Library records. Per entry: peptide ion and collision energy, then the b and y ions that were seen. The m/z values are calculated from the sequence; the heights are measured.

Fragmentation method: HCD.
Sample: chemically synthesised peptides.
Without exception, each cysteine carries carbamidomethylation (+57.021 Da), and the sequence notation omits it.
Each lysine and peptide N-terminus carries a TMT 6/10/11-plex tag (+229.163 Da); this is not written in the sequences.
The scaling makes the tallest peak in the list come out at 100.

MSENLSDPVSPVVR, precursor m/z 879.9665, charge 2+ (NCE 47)
1006.4713  19 (b7)
891.4443  4 (b6)
804.4123  10 (b5)
753.4617  76 (y7)
691.3282  50 (b4)
656.4090  2 (y6)
577.2853  39 (b3)
557.3406  10 (y5)
470.3085  29 (y4)
448.2427  33 (b2)
373.2558  2 (y3)
361.2107  56 (b1)
274.1874  15 (y2)
175.1190  100 (y1)

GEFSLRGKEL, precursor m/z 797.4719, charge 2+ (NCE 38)
1307.7521  13 (y9)
1178.7095  23 (y8)
1031.6411  11 (y7)
976.5413  9 (b7)
919.5199  23 (b6)
831.5250  11 (y5)
763.4188  18 (b5)
731.9246  100 (b9^2)
675.4238  69 (y4)
667.4033  25 (b8^2)
650.3347  35 (b4)
618.4024  8 (y3)
589.8584  68 (y8^2)
563.3027  24 (b3)
516.3242  13 (y7^2)
472.8082  6 (y6^2)
416.2343  53 (b2)
287.1917  25 (b1)

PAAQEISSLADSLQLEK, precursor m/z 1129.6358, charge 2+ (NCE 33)
1882.9960  3 (b16)
1861.0116  2 (y15)
1753.9534  3 (b15)
1661.9159  7 (y13)
1640.8693  7 (b14)
1532.8733  9 (y12)
1512.8107  5 (b13)
1419.7892  25 (y11)
1399.7267  7 (b12)
1332.7572  13 (y10)
1312.6946  37 (b11)
1245.7252  11 (y9)
1197.6677  19 (b10)
1132.6411  34 (y8)
1126.6306  20 (b9)
1061.6040  24 (y7)
1013.5465  21 (b8)
946.5771  78 (y6)
926.5145  29 (b7)
859.5450  13 (y5)
839.4824  60 (b6)
746.4610  29 (y4)
726.3984  82 (b5)
618.4024  43 (y3)
597.3558  44 (b4)
505.3183  45 (y2)
469.2972  54 (b3)
398.2601  50 (b2)
376.2757  100 (y1)
327.2230  2 (b1)

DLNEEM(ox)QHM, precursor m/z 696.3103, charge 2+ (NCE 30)
1105.5033  29 (b7)
977.4447  18 (b6)
830.4093  47 (b5)
701.3668  29 (b4)
691.2538  3 (y5)
621.7847  53 (b8^2)
572.3242  15 (b3)
562.2112  5 (y4)
458.2812  8 (b2)
415.1758  6 (y3)
345.1971  29 (b1)
287.1172  100 (y2)

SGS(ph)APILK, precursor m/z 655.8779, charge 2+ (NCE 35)
935.4800  3 (b7)
770.5338  36 (y5)
699.4966  56 (y4)
612.2592  3 (b4)
602.4438  4 (y3)
541.2220  3 (b3)
489.3598  56 (y2)
376.2757  100 (y1)
374.2237  21 (b2)
350.2520  2 (y4^2)
317.2022  18 (b1)

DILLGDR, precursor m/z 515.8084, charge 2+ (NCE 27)
856.4977  58 (b6)
741.4708  6 (b5)
686.4196  22 (y6)
684.4493  20 (b4)
573.3355  5 (y5)
571.3653  25 (b3)
460.2514  5 (y4)
458.2812  13 (b2)
347.1674  4 (y3)
345.1971  27 (b1)
290.1459  2 (y2)
175.1190  100 (y1)

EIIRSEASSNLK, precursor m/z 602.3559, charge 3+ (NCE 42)
1429.7848  2 (b11)
1316.7008  9 (b10)
1202.6578  2 (b9)
1115.6259  2 (b8)
1064.5785  12 (y8)
977.5465  5 (y7)
957.5566  5 (b6)
848.5039  17 (y6)
777.4668  25 (y5)
741.4821  2 (b4)
723.9275  19 (y11^2)
715.3961  9 (b11^2)
690.4348  27 (y4)
667.3855  5 (y10^2)
658.8540  38 (b10^2)
610.8434  7 (y9^2)
603.4027  31 (y3)
601.8326  12 (b9^2)
585.3809  43 (b3)
558.3165  6 (b8^2)
514.8005  5 (b7^2)
489.3598  40 (y2)
479.2820  27 (b6^2)
472.2969  67 (b2)
414.7607  5 (b5^2)
376.2757  100 (y1)
371.2447  23 (b4^2)
359.2128  49 (b1)
302.2050  2 (y3^2)

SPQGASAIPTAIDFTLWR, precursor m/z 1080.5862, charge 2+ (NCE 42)
1490.8002  3 (y13)
1403.7682  2 (y12)
1332.7311  3 (y11)
1219.6470  27 (y10)
1122.5942  2 (y9)
1021.5466  4 (y8)
950.5094  4 (y7)
941.5254  31 (b8)
837.4254  7 (y6)
828.4413  53 (b7)
757.4042  41 (b6)
722.3984  100 (y5)
670.3721  23 (b5)
599.3350  21 (b4)
575.3300  8 (y4)
542.3136  21 (b3)
474.2823  10 (y3)
414.2550  3 (b2)
361.1983  16 (y2)
317.2022  95 (b1)
175.1190  60 (y1)

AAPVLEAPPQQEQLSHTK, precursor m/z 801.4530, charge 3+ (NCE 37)
1521.8223  3 (y11)
1424.7695  8 (y10)
1327.7168  2 (y9)
1203.6935  2 (b10)
1199.6582  5 (y8)
1071.5996  9 (y7)
978.5822  2 (b8)
942.5570  8 (y6)
881.5294  89 (b7)
814.4984  21 (y5)
810.4922  83 (b6)
796.9333  3 (y12^2)
761.4148  71 (y11^2)
712.8884  17 (y10^2)
701.4144  54 (y4)
681.4497  56 (b5)
664.3620  2 (y9^2)
614.3823  39 (y3)
600.3327  3 (y8^2)
568.3656  89 (b4)
536.3034  5 (y7^2)
477.3234  66 (y2)
471.7821  4 (y6^2)
469.2972  9 (b3)
407.7528  4 (y5^2)
376.2757  42 (y1)
372.2444  100 (b2)
351.2108  8 (y4^2)
307.6948  11 (y3^2)
301.2073  41 (b1)

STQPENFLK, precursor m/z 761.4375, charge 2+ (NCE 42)
1205.6727  3 (y8)
1146.5992  3 (b8)
1033.5151  8 (b7)
976.5665  34 (y6)
886.4468  21 (b6)
879.5137  6 (y5)
772.4039  15 (b5)
750.4711  18 (y4)
643.3613  2 (b4)
636.4282  21 (y3)
546.3085  87 (b3)
489.3598  43 (y2)
418.2499  76 (b2)
376.2757  100 (y1)
317.2022  71 (b1)

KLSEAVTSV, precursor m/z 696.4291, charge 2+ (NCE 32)
1187.7400  3 (b7)
1086.6923  12 (b6)
987.6239  9 (b5)
916.5868  4 (b4)
787.5442  1 (b3)
700.5121  2 (b2)
637.8896  34 (b8^2)
594.3737  87 (b7^2)
587.4281  3 (b1)
543.8498  100 (b6^2)
494.3156  65 (b5^2)
458.7970  20 (b4^2)
306.1660  8 (y3)
205.1183  11 (y2)
118.0863  1 (y1)

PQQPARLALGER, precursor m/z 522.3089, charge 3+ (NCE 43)
751.4300  6 (b5)
695.9039  12 (b11^2)
680.3929  14 (b4)
658.3882  26 (y6)
631.3826  10 (b10^2)
619.8518  3 (y11^2)
602.8718  6 (b9^2)
583.3401  49 (b3)
555.8226  4 (y10^2)
546.3298  19 (b8^2)
545.3042  28 (y5)
510.8112  7 (b7^2)
491.7932  10 (y9^2)
474.2671  18 (y4)
455.2816  50 (b2)
454.2692  19 (b6^2)
361.1830  13 (y3)
304.1616  2 (y2)
181.0951  3 (y3^2)
175.1190  100 (y1)